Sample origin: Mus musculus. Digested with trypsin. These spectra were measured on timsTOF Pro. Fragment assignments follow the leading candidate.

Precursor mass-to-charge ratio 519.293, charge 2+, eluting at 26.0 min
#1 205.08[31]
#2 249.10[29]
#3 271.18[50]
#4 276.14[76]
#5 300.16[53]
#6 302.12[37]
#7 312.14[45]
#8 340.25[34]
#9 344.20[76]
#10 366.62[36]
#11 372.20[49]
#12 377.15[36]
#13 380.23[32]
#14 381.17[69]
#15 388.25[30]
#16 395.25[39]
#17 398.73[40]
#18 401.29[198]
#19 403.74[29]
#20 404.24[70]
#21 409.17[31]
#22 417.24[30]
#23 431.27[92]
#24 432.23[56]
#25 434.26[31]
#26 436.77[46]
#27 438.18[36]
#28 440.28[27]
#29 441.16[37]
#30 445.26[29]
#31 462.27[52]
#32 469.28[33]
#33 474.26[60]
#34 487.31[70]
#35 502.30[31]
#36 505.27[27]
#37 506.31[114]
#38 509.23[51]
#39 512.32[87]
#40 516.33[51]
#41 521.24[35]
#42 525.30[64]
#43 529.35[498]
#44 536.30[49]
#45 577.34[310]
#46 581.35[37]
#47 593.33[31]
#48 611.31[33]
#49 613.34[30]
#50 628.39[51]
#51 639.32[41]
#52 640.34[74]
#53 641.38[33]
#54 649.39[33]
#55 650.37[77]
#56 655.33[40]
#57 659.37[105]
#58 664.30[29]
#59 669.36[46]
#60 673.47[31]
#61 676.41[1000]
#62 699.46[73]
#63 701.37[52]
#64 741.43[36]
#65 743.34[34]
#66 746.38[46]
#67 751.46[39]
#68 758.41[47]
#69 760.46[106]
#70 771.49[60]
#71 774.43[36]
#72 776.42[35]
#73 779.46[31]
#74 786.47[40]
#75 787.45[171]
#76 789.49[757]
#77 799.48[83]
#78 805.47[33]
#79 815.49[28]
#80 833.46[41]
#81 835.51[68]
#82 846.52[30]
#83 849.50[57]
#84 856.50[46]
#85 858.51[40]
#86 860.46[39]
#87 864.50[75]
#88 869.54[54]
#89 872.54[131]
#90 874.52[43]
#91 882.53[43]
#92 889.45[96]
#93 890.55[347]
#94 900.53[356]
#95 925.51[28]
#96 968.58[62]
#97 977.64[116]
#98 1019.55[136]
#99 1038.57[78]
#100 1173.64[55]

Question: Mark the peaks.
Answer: 401.29 = y3, 529.35 = y4, 676.41 = y5, 789.49 = y6, 395.25 = y6^2, 890.55 = y7, 249.10 = b2, 509.23 = b4, 271.18 = y2-NH3, 512.32 = y4-NH3, 872.54 = y7-H2O, 436.77 = y7-H2O^2, 502.30 = LFQL internal

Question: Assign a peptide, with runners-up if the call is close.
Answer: M[+15.9949]TLFQLLR 0.99